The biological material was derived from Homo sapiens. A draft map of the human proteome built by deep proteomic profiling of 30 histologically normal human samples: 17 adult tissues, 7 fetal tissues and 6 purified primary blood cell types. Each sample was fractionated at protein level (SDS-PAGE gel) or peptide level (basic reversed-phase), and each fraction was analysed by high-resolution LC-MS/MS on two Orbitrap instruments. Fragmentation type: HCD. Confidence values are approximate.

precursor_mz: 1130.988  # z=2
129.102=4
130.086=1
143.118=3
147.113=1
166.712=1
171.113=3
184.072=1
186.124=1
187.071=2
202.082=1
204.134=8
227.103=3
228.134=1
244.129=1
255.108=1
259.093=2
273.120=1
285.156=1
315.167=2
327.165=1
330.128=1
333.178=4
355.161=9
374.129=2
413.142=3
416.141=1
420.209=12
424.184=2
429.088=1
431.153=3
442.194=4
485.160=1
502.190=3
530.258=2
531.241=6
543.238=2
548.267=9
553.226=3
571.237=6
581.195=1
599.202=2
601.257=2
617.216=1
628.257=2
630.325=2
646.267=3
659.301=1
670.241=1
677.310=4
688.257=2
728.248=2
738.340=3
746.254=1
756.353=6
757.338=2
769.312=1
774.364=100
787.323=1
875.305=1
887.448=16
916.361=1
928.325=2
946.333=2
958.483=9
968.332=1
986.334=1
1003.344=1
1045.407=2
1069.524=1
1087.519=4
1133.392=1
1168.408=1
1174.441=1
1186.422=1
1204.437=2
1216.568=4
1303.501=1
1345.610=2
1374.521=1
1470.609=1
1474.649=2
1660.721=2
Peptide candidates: {"VAGGSGGDGEEEEEALPEQSEGK": "99%"}
Calculated monoisotopic mass: 2259.9615 Da
Explained intensity: 82%
Bond coverage: 17 of 22
Organism: Homo sapiens
Order not fixed by the main ion series: V1-A2, S5-D8, G9-E10
Assignments: 129.102: y1-H2O, 130.086: y1-NH3, 143.118: a2, 147.113: y1, 171.113: b2, 184.072: internal-GGS-H2O, 186.124: y2-H2O, 187.071: internal-GE, 202.082: internal-GGS, 204.134: y2, 227.103: internal-PE, 228.134: b3, 259.093: internal-EE, 273.120: internal-AGGS, 285.156: b4, 315.167: y3-H2O, 330.128: internal-EEA, 333.178: y3, 355.161: internal-PEQ, 420.209: y4, 442.194: internal-PEQS, 530.258: y5-H2O, 531.241: y5-NH3, 548.267: y5, 571.237: internal-PEQSE, 601.257: b8, 628.257: internal-PEQSEG, 659.301: y6-H2O, 677.310: y6, 756.353: y7-H2O, 757.338: y7-NH3, 769.312: b10-H2O, 774.364: y7, 787.323: b10, 887.448: y8, 916.361: b11, 958.483: y9, 1045.407: b12, 1069.524: y10-H2O, 1087.519: y10, 1174.441: b13, 1216.568: y11, 1303.501: b14, 1345.610: y12, 1374.521: b15, 1474.649: y13, 1660.721: y15